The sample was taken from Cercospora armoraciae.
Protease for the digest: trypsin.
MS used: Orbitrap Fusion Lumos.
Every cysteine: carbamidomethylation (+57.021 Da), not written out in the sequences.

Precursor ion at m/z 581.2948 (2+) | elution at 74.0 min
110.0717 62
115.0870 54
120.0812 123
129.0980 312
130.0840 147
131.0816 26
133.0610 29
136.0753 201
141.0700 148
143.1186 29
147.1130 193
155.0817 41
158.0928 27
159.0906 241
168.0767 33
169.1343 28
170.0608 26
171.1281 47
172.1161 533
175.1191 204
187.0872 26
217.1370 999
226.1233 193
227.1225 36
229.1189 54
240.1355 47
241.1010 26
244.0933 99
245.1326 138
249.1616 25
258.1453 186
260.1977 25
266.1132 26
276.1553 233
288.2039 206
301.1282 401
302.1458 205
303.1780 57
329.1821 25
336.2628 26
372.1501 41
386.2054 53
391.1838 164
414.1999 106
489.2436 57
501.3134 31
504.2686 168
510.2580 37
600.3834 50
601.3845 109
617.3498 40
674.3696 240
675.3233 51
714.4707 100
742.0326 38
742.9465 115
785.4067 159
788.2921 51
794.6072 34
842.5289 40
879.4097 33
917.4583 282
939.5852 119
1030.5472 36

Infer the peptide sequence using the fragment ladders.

The precursor m/z of 581.2948 at charge 2+ translates to a neutral mass of 1160.575 Da.

In the y series, reading runs from the C-terminus and begins at water plus a proton (19.018):
y1 147.1130: +128.0952 = K
y2 276.1553: +129.0423 = E
y3 391.1838: +115.0285 = D
y4 504.2686: +113.0848 = L/I
y5 617.3498: +113.0812 = L/I
y6 674.3696: +57.0198 = G
y8 917.4583: +243.0887 = maybe D + Q, or E + N, or G + W; order not shown
y9 1030.5472: +113.0889 = L/I
Delta mass, final y ion to intact peptide (MH+): 131.04 = M

Putting the steps together: ML[243.0887 Da]GLLDEK. This is not a full sequence. L = Leu or Ile.

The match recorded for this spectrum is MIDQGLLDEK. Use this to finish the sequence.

The gap of 243.0887 is DQ, calculated 243.086.
Whole peptide: calculated 1160.575 Da, measured 1160.575.

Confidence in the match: almost certain, 99%
Explained peaks:
147.11  y1
276.16  y2
391.18  y3
504.27  y4
617.35  y5
674.37  y6
917.46  y8
1030.55  y9
245.13  b2
130.08  y1-NH3
258.15  y2-H2O
329.18  y6-NH3^2
785.41  y7-NH3
227.12  b2-H2O
217.14  a2
414.20  IDQG internal